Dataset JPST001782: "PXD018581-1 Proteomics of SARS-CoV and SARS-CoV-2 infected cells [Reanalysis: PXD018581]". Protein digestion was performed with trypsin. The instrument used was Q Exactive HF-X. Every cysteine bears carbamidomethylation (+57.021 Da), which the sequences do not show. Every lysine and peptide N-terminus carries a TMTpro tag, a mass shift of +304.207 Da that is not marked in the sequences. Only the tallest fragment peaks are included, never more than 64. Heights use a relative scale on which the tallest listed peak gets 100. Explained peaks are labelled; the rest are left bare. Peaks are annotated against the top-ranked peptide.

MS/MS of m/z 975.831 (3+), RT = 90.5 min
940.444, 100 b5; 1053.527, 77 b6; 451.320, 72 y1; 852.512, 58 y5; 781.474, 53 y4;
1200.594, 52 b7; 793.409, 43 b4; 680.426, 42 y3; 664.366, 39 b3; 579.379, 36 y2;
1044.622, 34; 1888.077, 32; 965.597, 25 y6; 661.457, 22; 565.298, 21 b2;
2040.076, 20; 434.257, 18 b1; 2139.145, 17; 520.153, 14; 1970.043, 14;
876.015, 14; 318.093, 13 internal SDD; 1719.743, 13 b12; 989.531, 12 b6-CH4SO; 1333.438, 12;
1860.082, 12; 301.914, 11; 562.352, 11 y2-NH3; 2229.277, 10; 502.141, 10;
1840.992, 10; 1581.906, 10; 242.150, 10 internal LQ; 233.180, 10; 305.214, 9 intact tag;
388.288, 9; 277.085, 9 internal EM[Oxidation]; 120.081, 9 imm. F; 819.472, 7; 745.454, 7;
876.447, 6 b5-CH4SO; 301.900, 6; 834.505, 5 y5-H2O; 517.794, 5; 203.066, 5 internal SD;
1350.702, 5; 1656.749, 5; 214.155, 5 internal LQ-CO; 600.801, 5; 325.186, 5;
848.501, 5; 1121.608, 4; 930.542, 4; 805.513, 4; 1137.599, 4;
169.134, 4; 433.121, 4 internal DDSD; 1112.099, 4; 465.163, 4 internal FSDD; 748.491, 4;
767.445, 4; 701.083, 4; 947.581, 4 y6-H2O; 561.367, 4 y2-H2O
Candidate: EMVEM[Oxidation]LFSDDSDLQLATTQK
Confidence in the match: high
PTMs: oxidation on M5
Molecular formula: C113[13C]14H207N25[15N]4O44S2
Matched intensity: 69%
Bond coverage: 14 of 19
Measured neutral mass: 2924.471 Da
Stretches of unproven order: S8-D12, L13-Q14
Further peaks fit a co-eluting peptide: LSQTSNVDKEEEAVTIEMNEPVQLTFALR [z=4] - 848.501 y7, 1044.622 y9, 1581.906 b9, 2040.076 b13, 2139.145 b14